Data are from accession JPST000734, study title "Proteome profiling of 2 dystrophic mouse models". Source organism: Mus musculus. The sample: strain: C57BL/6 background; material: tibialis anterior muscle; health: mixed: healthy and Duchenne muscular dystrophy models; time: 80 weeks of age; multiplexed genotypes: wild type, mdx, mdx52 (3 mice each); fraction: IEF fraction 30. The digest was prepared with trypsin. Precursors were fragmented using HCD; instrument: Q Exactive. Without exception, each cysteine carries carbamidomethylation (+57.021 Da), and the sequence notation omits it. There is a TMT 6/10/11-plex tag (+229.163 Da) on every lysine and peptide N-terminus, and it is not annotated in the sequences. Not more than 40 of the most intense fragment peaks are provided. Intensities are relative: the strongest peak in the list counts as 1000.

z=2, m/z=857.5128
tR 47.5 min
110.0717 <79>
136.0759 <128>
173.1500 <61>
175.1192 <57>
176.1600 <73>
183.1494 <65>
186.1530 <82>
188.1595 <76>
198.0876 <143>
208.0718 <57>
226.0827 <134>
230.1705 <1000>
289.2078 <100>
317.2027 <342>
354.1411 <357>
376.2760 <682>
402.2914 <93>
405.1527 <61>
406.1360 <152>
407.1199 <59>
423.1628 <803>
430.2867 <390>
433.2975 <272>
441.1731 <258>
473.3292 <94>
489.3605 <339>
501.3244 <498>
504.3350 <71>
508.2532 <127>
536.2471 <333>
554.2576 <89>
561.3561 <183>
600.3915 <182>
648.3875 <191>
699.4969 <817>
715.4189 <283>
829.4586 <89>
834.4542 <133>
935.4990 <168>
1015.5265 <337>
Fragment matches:
| m/z | ion |
|---|---|
| 376.2760 | y1 |
| 489.3605 | y2 |
| 699.4969 | y4 |
| 317.2027 | b1 |
| 430.2867 | b2 |
| 501.3244 | b3 |
| 600.3915 | b4 |
| 715.4189 | b5 |
| 829.4586 | b6 |
| 1015.5265 | b8 |
| 289.2078 | a1 |
| 402.2914 | a2 |
| 473.3292 | a3 |
| 230.1705 | tag ion |
Match: SLAVDNADPILK
Estimated confidence: secure
Chemical formula: C71[13C]8H134N16[15N]2O23; Calculated monoisotopic mass: 1713.0078 Da; Precursor mass error: +1.9 ppm; Matched intensity: 55%; Bond coverage: 9 of 11; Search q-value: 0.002; From protein: Glycogen debranching enzyme (Agl, F8VPN4); Position in protein: 878-889; Stretches of unproven order: A7-D8, P9-I10